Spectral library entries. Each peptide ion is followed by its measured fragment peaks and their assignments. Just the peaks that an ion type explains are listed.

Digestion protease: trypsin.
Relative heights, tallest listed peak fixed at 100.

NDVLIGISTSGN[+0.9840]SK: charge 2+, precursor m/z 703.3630
129.102=37 [y1-H2O],
130.087=14 [y1-NH3],
147.113=12 [y1],
213.160=10 [int. VL],
230.077=61 [b2],
234.144=26 [y2],
329.146=100 [b3],
406.189=10 [y4],
442.230=15 [b4],
681.303=12 [y7],
851.408=36 [y9],
964.490=15 [y10]
Certainty: 98%